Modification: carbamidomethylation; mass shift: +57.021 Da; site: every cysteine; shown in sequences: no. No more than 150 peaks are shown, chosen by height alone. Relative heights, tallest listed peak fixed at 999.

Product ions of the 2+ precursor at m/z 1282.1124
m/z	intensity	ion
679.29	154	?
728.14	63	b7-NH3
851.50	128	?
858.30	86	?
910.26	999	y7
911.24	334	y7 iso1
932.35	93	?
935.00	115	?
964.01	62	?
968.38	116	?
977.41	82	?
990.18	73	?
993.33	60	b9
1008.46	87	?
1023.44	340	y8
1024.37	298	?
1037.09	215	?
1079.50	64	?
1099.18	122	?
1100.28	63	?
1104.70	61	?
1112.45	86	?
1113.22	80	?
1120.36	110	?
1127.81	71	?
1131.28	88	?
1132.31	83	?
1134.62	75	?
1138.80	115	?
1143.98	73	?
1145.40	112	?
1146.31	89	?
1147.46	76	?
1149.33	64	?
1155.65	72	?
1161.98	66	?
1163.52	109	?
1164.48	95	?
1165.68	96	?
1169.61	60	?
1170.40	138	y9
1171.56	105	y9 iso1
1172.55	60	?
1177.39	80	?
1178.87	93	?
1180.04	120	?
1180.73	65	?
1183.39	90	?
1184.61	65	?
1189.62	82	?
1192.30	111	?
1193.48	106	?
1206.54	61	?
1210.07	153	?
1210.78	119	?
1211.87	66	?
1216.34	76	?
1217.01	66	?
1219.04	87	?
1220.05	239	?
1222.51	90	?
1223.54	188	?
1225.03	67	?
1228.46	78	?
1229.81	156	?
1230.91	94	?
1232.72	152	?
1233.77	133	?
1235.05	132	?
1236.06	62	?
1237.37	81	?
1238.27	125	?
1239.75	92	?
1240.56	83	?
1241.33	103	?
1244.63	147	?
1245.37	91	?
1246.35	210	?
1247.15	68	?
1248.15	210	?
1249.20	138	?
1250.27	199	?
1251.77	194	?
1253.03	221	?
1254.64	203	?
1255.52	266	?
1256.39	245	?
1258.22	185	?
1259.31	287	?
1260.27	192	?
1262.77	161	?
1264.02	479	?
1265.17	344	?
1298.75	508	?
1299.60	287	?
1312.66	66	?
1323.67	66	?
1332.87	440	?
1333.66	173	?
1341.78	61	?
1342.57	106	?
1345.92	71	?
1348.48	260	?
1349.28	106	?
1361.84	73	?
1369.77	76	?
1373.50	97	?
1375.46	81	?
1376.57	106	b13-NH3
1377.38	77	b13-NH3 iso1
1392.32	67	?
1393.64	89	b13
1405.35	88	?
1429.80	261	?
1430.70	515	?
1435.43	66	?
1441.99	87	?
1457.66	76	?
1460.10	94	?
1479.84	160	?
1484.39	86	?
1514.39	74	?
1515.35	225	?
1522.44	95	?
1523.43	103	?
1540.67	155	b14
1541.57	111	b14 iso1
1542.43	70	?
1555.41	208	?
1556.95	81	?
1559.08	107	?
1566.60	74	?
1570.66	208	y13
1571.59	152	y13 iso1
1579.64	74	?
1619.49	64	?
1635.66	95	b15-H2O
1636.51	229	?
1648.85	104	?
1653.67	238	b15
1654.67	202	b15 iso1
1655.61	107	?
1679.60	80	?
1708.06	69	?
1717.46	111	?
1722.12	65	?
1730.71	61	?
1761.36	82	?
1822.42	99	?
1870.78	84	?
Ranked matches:
1. AAEMITQTFGETLFLPETECFK (confidence 0.90)
PTMs: only the fixed ones | Elemental formula: C115H175N25O37S2 | Precursor mass error: +3.1 ppm | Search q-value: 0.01 | Residues whose order the peaks leave open: A1-F9, G10-L13, P16-K22

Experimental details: Proteins were cut into peptides with trypsin. Tandem mass spectra were obtained by CID. Fragment tolerance: 0.5 m/z.